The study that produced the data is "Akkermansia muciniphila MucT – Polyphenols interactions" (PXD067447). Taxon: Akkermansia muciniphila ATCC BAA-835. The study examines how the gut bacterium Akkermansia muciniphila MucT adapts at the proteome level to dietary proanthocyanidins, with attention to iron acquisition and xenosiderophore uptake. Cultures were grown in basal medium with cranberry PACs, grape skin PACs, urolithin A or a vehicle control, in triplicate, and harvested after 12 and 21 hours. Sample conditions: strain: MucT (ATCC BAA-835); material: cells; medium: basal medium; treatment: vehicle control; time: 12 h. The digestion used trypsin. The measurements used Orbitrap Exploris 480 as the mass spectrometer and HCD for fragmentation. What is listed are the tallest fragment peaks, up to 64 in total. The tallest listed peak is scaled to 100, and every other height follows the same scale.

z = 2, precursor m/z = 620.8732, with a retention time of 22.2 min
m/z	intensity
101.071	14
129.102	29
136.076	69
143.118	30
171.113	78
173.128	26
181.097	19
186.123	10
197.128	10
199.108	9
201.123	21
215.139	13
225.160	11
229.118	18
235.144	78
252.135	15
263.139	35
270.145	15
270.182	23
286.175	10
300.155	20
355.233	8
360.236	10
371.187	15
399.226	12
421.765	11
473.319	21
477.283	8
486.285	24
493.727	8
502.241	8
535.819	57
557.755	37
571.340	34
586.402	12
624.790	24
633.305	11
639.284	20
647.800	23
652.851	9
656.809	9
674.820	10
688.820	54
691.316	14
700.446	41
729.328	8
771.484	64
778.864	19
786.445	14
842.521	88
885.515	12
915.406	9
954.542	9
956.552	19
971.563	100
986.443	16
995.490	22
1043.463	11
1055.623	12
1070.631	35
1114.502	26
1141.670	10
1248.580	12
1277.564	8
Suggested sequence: VAVEAANILRGK, probability 0.99
Modifications: none | Cleavages seen: 9 of 11 | Observed mass: 1239.732 Da
Fragment assignments:
101.071	14	none
129.102	29	y1-H2O+
136.076	69	none
143.118	30	a2+
171.113	78	b2+
173.128	26	none
181.097	19	none
186.123	10	y2-H2O+
197.128	10	none
199.108	9	none
201.123	21	internal VE-CO
215.139	13	none
225.160	11	none
229.118	18	internal VE
235.144	78	none
252.135	15	none
263.139	35	none
270.145	15	none
270.182	23	b3+
286.175	10	none
300.155	20	internal AVE
355.233	8	none
360.236	10	y3+
371.187	15	none
399.226	12	b4+
421.765	11	y8++
473.319	21	y4+
477.283	8	y9-H2O++
486.285	24	y9++
493.727	8	none
502.241	8	none
535.819	57	y10++
557.755	37	none
571.340	34	y11++
586.402	12	y5+
624.790	24	none
633.305	11	none
639.284	20	none
647.800	23	none
652.851	9	none
656.809	9	none
674.820	10	none
688.820	54	none
691.316	14	none
700.446	41	y6+
729.328	8	none
771.484	64	y7+
778.864	19	none
786.445	14	none
842.521	88	y8+
885.515	12	none
915.406	9	none
954.542	9	y9-NH3+
956.552	19	none
971.563	100	y9+
986.443	16	none
995.490	22	none
1043.463	11	none
1055.623	12	none
1070.631	35	y10+
1114.502	26	none
1141.670	10	y11+
1248.580	12	none
1277.564	8	none